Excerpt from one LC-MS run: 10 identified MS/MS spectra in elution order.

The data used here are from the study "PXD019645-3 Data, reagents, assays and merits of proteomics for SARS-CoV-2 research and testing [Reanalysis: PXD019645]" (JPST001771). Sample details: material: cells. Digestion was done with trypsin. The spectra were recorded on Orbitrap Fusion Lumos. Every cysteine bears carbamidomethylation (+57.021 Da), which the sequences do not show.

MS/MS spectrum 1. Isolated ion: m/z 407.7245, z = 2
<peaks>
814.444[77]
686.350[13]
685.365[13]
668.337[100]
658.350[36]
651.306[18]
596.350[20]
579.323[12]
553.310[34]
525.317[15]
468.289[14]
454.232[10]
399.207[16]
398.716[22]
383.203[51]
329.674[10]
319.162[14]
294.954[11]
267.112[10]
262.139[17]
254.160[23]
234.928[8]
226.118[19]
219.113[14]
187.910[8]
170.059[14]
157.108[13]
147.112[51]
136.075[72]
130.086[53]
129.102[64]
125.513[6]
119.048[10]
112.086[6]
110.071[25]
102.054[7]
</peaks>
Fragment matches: 147.112 -> y1; 262.139 -> y2; 319.162 -> y3; 658.350 -> y6; 329.674 -> y6²⁺; 254.160 -> b2; 383.203 -> b3; 553.310 -> b5; 668.337 -> b6; 129.102 -> y1-H2O; 130.086 -> y1-NH3; 651.306 -> b6-NH3; 525.317 -> a5; 398.716 -> p-H2O²⁺; 399.207 -> p-NH3²⁺; 814.444 -> p; 102.054 -> immonium E; 112.086 -> immonium R-NH3
Proposed peptide: RPEIGDK
Match confidence: almost certain, 99%
Alternatives: none
Calculated mass: 813.4345 Da
Bond coverage: 6 of 6
Order taken from the database: none

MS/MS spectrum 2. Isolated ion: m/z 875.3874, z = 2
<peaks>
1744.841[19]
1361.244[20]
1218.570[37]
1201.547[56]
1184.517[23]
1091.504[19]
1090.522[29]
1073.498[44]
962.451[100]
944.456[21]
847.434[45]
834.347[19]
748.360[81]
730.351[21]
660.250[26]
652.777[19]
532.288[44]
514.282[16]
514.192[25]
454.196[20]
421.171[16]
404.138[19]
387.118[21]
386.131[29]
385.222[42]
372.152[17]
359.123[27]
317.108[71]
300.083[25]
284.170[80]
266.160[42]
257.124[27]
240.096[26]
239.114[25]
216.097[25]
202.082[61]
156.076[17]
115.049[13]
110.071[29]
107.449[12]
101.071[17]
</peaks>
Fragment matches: 284.170 -> y2; 385.222 -> y3; 532.288 -> y4; 748.360 -> y6; 847.434 -> y7; 962.451 -> y8; 1090.522 -> y9; 1218.570 -> y10; 202.082 -> b2; 317.108 -> b3; 404.138 -> b4; 660.250 -> b6; 266.160 -> y2-H2O; 514.282 -> y4-H2O; 730.351 -> y6-H2O; 944.456 -> y8-H2O; 1073.498 -> y9-NH3; 1201.547 -> y10-NH3; 300.083 -> b3-NH3; 386.131 -> b4-H2O; 387.118 -> b4-NH3; 514.192 -> b5-H2O; 216.097 -> internal SQ; 239.114 -> internal TH; 257.124 -> internal QQ; 372.152 -> internal QQD; 101.071 -> immonium Q; 110.071 -> immonium H
Proposed peptide: SNDSQQQDVSEFTHK
Match confidence: almost certain, 99%
Alternatives: none
Calculated mass: 1748.7602 Da
Bond coverage: 11 of 14
Order taken from the database: S1-N2, S10-E11, H14-K15

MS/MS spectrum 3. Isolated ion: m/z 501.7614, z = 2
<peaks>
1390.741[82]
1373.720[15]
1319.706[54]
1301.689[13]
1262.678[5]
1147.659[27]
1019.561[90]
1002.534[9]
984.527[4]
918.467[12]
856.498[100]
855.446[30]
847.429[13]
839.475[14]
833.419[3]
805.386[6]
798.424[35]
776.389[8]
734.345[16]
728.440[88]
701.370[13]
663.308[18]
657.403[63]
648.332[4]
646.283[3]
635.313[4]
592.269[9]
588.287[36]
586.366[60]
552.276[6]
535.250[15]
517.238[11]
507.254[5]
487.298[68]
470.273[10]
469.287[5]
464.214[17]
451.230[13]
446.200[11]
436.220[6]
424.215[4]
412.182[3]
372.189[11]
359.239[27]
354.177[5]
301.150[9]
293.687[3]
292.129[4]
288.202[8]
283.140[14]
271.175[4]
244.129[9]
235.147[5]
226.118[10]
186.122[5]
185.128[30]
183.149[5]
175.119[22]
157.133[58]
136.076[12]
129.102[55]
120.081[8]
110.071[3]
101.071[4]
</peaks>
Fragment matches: 175.119 -> y1; 451.230 -> y3; 588.287 -> y4; 701.370 -> y5; 798.424 -> y6; 855.446 -> y7; 110.071 -> immonium H; 120.081 -> immonium F
Proposed peptide: FGPLHFER
Match confidence: highly likely, 90%
Alternatives: none
Calculated mass: 1001.5083 Da
Bond coverage: 6 of 7
Order taken from the database: F6-E7

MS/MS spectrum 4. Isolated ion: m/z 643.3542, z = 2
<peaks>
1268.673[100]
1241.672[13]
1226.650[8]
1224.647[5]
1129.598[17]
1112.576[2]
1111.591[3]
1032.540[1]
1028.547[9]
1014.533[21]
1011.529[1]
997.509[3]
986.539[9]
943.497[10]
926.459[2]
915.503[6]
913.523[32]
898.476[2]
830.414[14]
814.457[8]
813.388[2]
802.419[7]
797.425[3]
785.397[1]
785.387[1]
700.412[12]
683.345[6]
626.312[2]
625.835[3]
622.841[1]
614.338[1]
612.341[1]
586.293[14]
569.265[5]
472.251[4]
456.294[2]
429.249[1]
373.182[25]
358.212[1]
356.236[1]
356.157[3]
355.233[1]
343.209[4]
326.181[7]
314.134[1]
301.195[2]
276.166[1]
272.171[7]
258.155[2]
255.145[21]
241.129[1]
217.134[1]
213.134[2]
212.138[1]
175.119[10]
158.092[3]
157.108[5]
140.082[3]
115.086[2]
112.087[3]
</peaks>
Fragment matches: 175.119 -> y1; 272.171 -> y2; 343.209 -> y3; 456.294 -> y4; 700.412 -> y6; 814.457 -> y7; 913.523 -> y8; 1028.547 -> y9; 1129.598 -> y10; 258.155 -> b2; 373.182 -> b3; 472.251 -> b4; 586.293 -> b5; 683.345 -> b6; 830.414 -> b7; 943.497 -> b8; 1014.533 -> b9; 1111.591 -> b10; 157.108 -> y1-H2O; 158.092 -> y1-NH3; 255.145 -> y2-NH3; 326.181 -> y3-NH3; 797.425 -> y7-NH3; 1011.529 -> y9-NH3; 1112.576 -> y10-NH3; 241.129 -> b2-NH3; 356.157 -> b3-NH3; 569.265 -> b5-NH3; 813.388 -> b7-NH3; 997.509 -> b9-NH3; 802.419 -> a7; 915.503 -> a8; 986.539 -> a9; 358.212 -> internal PFL; 429.249 -> internal PFLA; 112.087 -> immonium R-NH3
Proposed peptide: RTDVNPFLAPR
Match confidence: almost certain, 99%
Alternatives: none
Calculated mass: 1284.6939 Da
Bond coverage: 10 of 10
Order taken from the database: none

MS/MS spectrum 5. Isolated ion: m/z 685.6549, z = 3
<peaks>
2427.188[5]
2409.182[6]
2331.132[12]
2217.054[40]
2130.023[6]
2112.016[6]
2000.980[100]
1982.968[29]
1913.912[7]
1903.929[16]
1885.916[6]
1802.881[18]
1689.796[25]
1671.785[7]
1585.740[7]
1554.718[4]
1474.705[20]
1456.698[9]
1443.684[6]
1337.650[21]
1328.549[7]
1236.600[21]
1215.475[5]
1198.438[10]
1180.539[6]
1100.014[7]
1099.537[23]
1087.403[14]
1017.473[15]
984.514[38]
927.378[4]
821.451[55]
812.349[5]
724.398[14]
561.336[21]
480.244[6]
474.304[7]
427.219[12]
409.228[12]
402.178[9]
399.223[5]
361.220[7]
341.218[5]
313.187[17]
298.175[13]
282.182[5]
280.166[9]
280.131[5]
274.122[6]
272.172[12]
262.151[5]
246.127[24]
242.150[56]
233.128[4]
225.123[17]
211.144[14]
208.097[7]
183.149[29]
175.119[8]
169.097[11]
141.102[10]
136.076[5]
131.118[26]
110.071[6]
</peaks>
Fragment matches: 175.119 -> y1; 272.172 -> y2; 409.228 -> y3; 812.349 -> y6; 927.378 -> y7; 1087.403 -> y8; 1215.475 -> y9; 1328.549 -> y10; 1554.718 -> y12; 274.122 -> b2; 402.178 -> b3; 1198.438 -> y9-NH3; 246.127 -> a2; 110.071 -> immonium H
Proposed peptide: CLQVLLLQCDCQDHPR
Match confidence: highly likely, 90%
Alternatives: none
Calculated mass: 2053.9496 Da
Bond coverage: 11 of 15
Order taken from the database: C1-L2, C11-D13

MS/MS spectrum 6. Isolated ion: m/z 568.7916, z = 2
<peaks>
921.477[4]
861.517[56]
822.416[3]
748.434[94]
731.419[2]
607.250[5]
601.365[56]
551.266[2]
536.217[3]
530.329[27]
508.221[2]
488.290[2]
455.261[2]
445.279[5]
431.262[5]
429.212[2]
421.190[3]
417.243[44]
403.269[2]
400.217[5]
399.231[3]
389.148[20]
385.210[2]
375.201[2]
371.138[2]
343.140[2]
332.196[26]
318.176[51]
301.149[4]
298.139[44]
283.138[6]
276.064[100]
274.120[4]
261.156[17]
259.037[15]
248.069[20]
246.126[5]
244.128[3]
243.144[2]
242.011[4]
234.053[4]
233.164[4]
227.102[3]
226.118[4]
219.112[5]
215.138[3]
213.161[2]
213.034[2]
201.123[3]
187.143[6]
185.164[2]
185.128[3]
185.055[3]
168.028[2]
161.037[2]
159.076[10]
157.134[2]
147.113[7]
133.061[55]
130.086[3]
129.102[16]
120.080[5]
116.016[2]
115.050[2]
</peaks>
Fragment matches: 147.113 -> y1; 261.156 -> y2; 318.176 -> y3; 417.243 -> y4; 530.329 -> y5; 601.365 -> y6; 748.434 -> y7; 861.517 -> y8; 431.262 -> y8²⁺; 276.064 -> b2; 389.148 -> b3; 536.217 -> b4; 607.250 -> b5; 129.102 -> y1-H2O; 130.086 -> y1-NH3; 243.144 -> y2-H2O; 244.128 -> y2-NH3; 301.149 -> y3-NH3; 399.231 -> y4-H2O; 400.217 -> y4-NH3; 371.138 -> b3-H2O; 248.069 -> a2; 508.221 -> a4; 157.134 -> internal AI-CO; 185.128 -> internal AI; 185.164 -> internal IV-CO; 213.161 -> internal IV; 219.112 -> internal FA; 246.126 -> internal CL-CO; 274.120 -> internal CL; 332.196 -> internal LFA; 421.190 -> internal CLF; 445.279 -> internal LFAI; 120.080 -> immonium F
Proposed peptide: DCLFAIVGNK
Match confidence: almost certain, 99%
Alternatives: none
Calculated mass: 1135.5696 Da
Bond coverage: 8 of 9
Order taken from the database: D1-C2

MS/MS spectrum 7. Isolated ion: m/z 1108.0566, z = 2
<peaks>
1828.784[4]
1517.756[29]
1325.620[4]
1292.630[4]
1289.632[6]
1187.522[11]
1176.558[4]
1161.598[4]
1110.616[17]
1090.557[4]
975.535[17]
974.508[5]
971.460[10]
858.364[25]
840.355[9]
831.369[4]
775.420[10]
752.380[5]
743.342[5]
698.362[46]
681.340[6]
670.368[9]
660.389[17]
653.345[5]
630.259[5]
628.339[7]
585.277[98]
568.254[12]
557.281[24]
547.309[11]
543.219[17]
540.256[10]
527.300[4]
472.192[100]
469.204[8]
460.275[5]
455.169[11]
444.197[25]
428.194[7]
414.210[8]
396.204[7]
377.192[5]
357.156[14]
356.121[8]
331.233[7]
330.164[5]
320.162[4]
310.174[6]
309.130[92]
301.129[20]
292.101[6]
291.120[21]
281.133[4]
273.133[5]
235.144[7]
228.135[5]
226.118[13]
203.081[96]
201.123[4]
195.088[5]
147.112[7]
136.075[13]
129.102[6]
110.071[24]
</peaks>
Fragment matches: 147.112 -> y1; 331.233 -> y3; 460.275 -> y4; 547.309 -> y5; 660.389 -> y6; 775.420 -> y7; 975.535 -> y9; 1090.557 -> y10; 1161.598 -> y11; 1292.630 -> y12; 1517.756 -> y14; 309.130 -> b3; 472.192 -> b4; 585.277 -> b5; 698.362 -> b6; 129.102 -> y1-H2O; 201.123 -> y2-NH3; 291.120 -> b3-H2O; 292.101 -> b3-NH3; 455.169 -> b4-NH3; 568.254 -> b5-NH3; 681.340 -> b6-NH3; 281.133 -> a3; 444.197 -> a4; 557.281 -> a5; 670.368 -> a6; 195.088 -> internal GH; 226.118 -> internal PQ; 273.133 -> internal HY-CO; 301.129 -> internal HY; 330.164 -> internal LSE; 357.156 -> internal PQM; 414.210 -> internal HYI; 428.194 -> internal PQMA; 527.300 -> internal HYII; 543.219 -> internal PQMAD; 110.071 -> immonium H; 136.075 -> immonium Y
Proposed peptide: NGHYIIPQMADSLDLSELAK
Match confidence: almost certain, 99%
Alternatives: none
Calculated mass: 2214.0991 Da
Bond coverage: 14 of 19
Order taken from the database: N1-H3, P7-Q8, S12-L13, L18-A19

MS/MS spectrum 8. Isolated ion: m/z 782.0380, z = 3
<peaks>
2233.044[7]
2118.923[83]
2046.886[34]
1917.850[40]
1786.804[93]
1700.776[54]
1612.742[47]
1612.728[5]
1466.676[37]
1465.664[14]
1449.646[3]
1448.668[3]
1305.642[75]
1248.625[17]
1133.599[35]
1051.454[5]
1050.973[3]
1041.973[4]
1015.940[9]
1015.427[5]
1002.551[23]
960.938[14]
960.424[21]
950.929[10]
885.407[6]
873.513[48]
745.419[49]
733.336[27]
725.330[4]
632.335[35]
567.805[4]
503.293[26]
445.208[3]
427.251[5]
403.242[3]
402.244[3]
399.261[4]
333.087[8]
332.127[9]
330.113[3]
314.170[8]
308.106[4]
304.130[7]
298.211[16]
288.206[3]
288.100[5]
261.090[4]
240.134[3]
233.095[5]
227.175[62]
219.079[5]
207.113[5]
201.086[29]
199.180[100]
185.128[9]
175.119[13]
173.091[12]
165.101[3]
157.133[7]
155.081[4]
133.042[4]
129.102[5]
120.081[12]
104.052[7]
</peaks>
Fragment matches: 175.119 -> y1; 288.206 -> y2; 402.244 -> y3; 503.293 -> y4; 632.335 -> y5; 745.419 -> y6; 873.513 -> y7; 1002.551 -> y8; 1133.599 -> y9; 1248.625 -> y10; 1305.642 -> y11; 1465.664 -> y12; 733.336 -> y12²⁺; 1612.742 -> y13; 1786.804 -> y15; 1917.850 -> y16; 2046.886 -> y17; 227.175 -> b2; 298.211 -> b3; 427.251 -> b4; 1015.427 -> y17-NH3²⁺; 199.180 -> a2; 399.261 -> a4; 157.133 -> internal LA-CO; 173.091 -> internal AE-CO; 185.128 -> internal LA; 201.086 -> internal AE; 219.079 -> internal MS; 233.095 -> internal EM-CO; 261.090 -> internal EM; 308.106 -> internal FC; 314.170 -> internal LAE; 332.127 -> internal AEM; 333.087 -> internal CGD; 445.208 -> internal LAEM; 104.052 -> immonium M; 120.081 -> immonium F; 133.042 -> immonium C(cam)
Proposed peptide: LLAEMSSFCGDMEKLETNLR
Match confidence: almost certain, 99%
Alternatives: none
Calculated mass: 2343.0909 Da
Bond coverage: 17 of 19
Order taken from the database: none

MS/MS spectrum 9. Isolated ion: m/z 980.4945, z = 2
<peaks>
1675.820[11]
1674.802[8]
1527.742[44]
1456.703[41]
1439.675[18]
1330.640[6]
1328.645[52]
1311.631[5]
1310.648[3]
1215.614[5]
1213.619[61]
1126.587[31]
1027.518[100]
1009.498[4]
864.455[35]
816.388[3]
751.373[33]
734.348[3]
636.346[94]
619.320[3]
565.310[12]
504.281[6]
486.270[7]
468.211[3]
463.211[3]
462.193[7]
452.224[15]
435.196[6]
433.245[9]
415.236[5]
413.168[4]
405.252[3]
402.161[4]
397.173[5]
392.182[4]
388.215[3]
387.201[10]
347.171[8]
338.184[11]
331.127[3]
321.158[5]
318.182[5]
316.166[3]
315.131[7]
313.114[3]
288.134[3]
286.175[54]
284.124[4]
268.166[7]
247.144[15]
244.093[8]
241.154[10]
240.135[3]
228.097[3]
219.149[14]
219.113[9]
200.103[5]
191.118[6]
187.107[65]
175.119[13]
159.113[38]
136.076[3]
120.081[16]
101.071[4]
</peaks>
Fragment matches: 175.119 -> y1; 338.184 -> y2; 452.224 -> y3; 565.310 -> y4; 636.346 -> y5; 751.373 -> y6; 864.455 -> y7; 1027.518 -> y8; 1126.587 -> y9; 1213.619 -> y10; 1328.645 -> y11; 1456.703 -> y12; 1527.742 -> y13; 1674.802 -> y14; 187.107 -> b2; 286.175 -> b3; 433.245 -> b4; 504.281 -> b5; 321.158 -> y2-NH3; 435.196 -> y3-NH3; 619.320 -> y5-NH3; 734.348 -> y6-NH3; 1311.631 -> y11-NH3; 1439.675 -> y12-NH3; 268.166 -> b3-H2O; 415.236 -> b4-H2O; 486.270 -> b5-H2O; 816.388 -> b8-H2O; 159.113 -> a2; 405.252 -> a4; 191.118 -> internal FA-CO; 200.103 -> internal AQ; 219.113 -> internal FA; 219.149 -> internal VF-CO; 244.093 -> internal QD; 247.144 -> internal VF; 313.114 -> internal QDS-H2O; 315.131 -> internal AQD; 318.182 -> internal VFA; 331.127 -> internal QDS; 347.171 -> internal FAQ; 392.182 -> internal YLD; 402.161 -> internal AQDS; 101.071 -> immonium Q; 120.081 -> immonium F; 136.076 -> immonium Y
Proposed peptide: SVVFAQDSVYLDALNYR
Match confidence: almost certain, 99%
Alternatives: none
Calculated mass: 1958.9738 Da
Bond coverage: 15 of 16
Order taken from the database: S1-V2

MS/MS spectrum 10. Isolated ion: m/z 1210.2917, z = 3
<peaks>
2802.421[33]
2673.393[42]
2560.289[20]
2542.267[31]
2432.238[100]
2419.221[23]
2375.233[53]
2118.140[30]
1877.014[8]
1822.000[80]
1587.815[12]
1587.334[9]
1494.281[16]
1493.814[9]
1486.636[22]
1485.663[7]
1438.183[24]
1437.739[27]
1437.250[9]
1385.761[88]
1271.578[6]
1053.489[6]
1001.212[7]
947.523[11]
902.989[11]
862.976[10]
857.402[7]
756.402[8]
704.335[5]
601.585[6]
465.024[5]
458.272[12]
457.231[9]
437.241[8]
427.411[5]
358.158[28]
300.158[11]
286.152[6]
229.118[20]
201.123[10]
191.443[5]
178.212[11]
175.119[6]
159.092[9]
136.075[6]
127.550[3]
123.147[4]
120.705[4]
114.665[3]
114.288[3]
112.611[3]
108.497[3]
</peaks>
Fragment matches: 175.119 -> y1; 458.272 -> y4; 1385.761 -> y13; 862.976 -> y16²⁺; 1822.000 -> y17; 2118.140 -> y20; 2375.233 -> y22; 2432.238 -> y23; 2560.289 -> y24; 2673.393 -> y25; 2802.421 -> y26; 1437.250 -> y27²⁺; 229.118 -> b2; 358.158 -> b3; 457.231 -> b4; 756.402 -> b6; 902.989 -> y17-NH3²⁺; 2542.267 -> y24-H2O; 201.123 -> a2; 286.152 -> internal VW; 437.241 -> internal PPLE; 136.075 -> immonium Y; 159.092 -> immonium W
Proposed peptide: VEEVWLAELQGPCPQAPPLEPGAQALAYRPVSR
Match confidence: highly likely, 90%
Alternatives: none
Calculated mass: 3627.8508 Da
Bond coverage: 15 of 32
Order taken from the database: V1-E2, W5-L6, P12-C13, P14-A16, P18-E20, P21-R29, P30-S32